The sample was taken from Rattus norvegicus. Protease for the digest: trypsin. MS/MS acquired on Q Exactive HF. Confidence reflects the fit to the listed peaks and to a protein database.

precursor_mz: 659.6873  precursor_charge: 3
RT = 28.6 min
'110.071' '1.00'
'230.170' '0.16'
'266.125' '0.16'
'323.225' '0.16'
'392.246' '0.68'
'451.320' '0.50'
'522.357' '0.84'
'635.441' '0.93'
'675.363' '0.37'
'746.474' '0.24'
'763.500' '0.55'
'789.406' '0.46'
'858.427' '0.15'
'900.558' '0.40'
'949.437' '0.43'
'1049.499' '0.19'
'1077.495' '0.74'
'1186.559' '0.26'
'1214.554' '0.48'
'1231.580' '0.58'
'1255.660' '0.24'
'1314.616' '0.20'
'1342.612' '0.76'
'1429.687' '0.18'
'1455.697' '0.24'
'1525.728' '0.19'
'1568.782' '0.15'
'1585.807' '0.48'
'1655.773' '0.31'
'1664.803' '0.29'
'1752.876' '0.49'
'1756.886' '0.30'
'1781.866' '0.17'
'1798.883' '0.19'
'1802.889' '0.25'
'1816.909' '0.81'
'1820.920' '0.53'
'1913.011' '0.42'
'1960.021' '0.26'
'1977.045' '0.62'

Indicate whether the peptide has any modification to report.
Yes, this peptide carries a TMTpro tag on the N-terminus, carbamidomethylation on C6 and a TMTpro tag on K12.

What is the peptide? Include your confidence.
(+304.21)-SPGENC(+57.02)QHQLAK(+304.21) (confidence 0.99)

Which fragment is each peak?
110.071 is Imm-H; 266.125 is internal QH; 392.246 is b1; 451.320 is y1; 522.357 is y2; 635.441 is y3; 675.363 is b4; 746.474 is y4-NH3; 763.500 is y4; 789.406 is b5; 900.558 is y5; 949.437 is b6; 1049.499 is a7; 1077.495 is b7; 1186.559 is a8; 1214.554 is b8; 1314.616 is a9; 1342.612 is b9; 1455.697 is b10; 1568.782 is y11-NH3; 1585.807 is y11; 1977.045 is precursor

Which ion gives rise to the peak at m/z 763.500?
Assignment for m/z 763.500: y4, i.e. the last 4 residues (QLAK), charge 1+.

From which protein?
Tetratricopeptide repeat protein 38 (Ttc38, D4ACL2), residues 405 to 416 (other genes whose proteins hold it: 1).

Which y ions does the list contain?
y1, y2, y3, y4, y5 and y11.

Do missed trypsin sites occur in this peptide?
Zero.